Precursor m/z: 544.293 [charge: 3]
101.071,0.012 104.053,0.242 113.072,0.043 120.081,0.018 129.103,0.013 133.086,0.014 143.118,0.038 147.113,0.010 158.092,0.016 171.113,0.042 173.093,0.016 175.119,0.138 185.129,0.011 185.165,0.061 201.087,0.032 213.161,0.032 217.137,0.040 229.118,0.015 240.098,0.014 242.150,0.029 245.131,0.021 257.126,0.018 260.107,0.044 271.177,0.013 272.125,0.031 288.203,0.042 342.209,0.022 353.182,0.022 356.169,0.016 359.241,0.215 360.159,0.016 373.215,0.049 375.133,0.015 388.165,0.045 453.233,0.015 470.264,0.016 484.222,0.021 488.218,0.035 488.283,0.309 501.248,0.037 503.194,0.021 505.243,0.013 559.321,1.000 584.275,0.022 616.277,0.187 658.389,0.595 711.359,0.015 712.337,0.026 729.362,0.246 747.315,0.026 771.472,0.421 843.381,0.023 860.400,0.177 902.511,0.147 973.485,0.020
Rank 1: LDMQQLMLVAEALR
Probability correct: 0.99
Other candidates: n/a
Molecular formula: C70H123N19O21S2
Theoretical neutral mass: 1629.8582 Da
Cleavages seen: 12 of 13
Source protein: Glycerol-3-phosphate dehydrogenase (Tb11.02.5280, Q384S7)
Organism: Trypanosoma brucei
Order not shown by the fragments: L1-D2
Identified fragments:
101.071,immonium Q
104.053,immonium M
143.118,int(VA-CO)
158.092,y1-NH3
171.113,int(VA)
173.093,int(AE-CO)
175.119,y1
185.129,int(AL)
185.165,int(LV-CO)
201.087,int(AE)
213.161,int(LV)
217.137,int(LM-CO)
229.118,b2
242.150,int(QL)
245.131,int(LM)
257.126,int(QQ)
260.107,int(MQ)
271.177,y2-NH3
272.125,int(AEA)
288.203,y2
359.241,y3
360.159,b3
375.133,int(DMQ)
388.165,int(MQQ)
488.218,b4
488.283,y4
501.248,int(MQQL)
503.194,int(DMQQ)
559.321,y5
616.277,b5
658.389,y6
712.337,b6-NH3
729.362,b6
771.472,y7
843.381,b7-NH3
860.400,b7
902.511,y8
973.485,b8

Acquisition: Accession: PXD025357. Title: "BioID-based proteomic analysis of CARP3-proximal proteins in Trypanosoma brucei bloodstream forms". The sample was sourced from Trypanosoma brucei. Experimental condition: material: cells; time: bloodstream form. The protease here was trypsin. The instrument was Q Exactive. Multiply charged fragments may be listed at their singly charged m/z, since the data were charge-deconvoluted.